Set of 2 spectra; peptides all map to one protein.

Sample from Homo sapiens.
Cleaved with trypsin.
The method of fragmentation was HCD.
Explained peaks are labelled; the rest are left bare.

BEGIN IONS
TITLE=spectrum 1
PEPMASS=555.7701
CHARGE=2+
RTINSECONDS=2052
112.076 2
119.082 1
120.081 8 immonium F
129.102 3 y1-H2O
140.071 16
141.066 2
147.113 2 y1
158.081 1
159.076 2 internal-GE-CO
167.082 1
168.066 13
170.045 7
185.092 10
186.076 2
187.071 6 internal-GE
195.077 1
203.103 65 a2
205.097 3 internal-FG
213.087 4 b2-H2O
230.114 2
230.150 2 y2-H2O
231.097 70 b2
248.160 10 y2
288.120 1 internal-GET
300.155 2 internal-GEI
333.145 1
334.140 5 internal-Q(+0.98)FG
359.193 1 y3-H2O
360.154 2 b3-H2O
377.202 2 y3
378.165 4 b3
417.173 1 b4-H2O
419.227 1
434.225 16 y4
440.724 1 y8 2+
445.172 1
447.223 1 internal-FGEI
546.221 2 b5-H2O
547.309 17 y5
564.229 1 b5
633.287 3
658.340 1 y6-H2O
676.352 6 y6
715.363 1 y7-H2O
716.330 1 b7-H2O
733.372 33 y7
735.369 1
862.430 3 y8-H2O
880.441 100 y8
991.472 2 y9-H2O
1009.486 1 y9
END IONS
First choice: TQ(+0.98)FGEIGETK (prob. 99%)

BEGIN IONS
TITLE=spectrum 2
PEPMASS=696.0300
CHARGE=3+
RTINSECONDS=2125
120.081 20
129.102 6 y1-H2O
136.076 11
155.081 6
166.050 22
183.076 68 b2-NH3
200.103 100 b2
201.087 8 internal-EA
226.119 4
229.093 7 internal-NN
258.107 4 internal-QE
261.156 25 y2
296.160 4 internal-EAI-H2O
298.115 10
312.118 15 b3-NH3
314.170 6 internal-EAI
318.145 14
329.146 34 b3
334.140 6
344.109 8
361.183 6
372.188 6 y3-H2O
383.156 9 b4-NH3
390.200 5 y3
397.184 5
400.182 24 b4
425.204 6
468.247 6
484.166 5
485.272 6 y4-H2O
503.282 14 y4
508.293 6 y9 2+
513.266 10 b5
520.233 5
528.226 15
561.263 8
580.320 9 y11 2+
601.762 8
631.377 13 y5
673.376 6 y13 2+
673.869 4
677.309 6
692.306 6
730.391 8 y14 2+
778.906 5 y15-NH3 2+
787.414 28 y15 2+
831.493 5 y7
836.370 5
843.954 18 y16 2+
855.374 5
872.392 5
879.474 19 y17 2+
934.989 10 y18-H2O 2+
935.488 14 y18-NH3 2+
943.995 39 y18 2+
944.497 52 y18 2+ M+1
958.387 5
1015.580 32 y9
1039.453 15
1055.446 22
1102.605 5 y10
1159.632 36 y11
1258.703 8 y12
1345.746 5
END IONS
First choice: AQEAINNSVGSPSSIKLENK (prob. 99%)

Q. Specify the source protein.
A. Outer dynein arm-docking complex subunit 4 (ODAD4, Q96NG3).

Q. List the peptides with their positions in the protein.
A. AQEAINNSVGSPSSIKLENK (123-142), TQFGEIGETK (652-661).

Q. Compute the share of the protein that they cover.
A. Together they cover 30 out of 672 residues (4%).